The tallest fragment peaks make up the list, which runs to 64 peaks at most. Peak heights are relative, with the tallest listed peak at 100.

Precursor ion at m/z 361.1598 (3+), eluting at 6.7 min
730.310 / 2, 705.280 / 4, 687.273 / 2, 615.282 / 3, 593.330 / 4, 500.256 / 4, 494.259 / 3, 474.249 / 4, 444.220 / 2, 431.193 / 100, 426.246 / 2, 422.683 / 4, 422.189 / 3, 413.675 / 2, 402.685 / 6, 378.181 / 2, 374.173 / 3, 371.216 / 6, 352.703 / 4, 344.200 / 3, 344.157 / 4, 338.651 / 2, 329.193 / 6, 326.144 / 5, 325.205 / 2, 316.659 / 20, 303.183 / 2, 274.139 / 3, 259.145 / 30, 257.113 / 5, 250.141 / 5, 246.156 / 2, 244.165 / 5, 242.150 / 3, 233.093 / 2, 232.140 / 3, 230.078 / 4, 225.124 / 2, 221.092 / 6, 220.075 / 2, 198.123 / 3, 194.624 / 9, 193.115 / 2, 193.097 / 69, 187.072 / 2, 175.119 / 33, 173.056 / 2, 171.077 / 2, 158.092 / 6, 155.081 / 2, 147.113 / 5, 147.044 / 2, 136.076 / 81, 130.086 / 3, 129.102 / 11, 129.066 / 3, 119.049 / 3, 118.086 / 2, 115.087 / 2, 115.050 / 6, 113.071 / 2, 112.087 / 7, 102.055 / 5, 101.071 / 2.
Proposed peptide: GYGGDDEGRR, very high
Modifications: none; Precursor error: -0.8 ppm; Explained intensity: 77%; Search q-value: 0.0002
Explained peaks:
ion	m/z
y(8)++	431.193
imm(Y)	136.076
a(2)	193.097
y(1)	175.119
y(4)++	259.145
y(5)++	316.659
y(3)++	194.624
imm(R-NH3)	112.087
internal GG	115.050
y(7)++	402.685
y(3)-NH3	371.216
b(2)	221.092
y(1)-NH3	158.092
imm(E)	102.055
y(4)-H2O++	250.141
y(8)-NH3++	422.683
internal GGD	230.078
y(4)-NH3	500.256
y(8)-H2O++	422.189
y(5)-NH3	615.282
y(6)++	374.173
internal GD	173.056
y(6)-NH3	730.310
internal EG	187.072

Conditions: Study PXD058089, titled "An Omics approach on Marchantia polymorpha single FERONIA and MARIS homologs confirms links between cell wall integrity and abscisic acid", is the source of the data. Species sampled: Marchantia polymorpha. Sample conditions: run type: fraction series; material: thallus with rhizoids; pooled conditions: Tak-1, Tak-2, Mpfer-1, Mpmri-1; extract: strong cation exchange fractionation; fraction: SCX fraction 7. The protease here was trypsin. Instrument: Q Exactive Plus, HCD.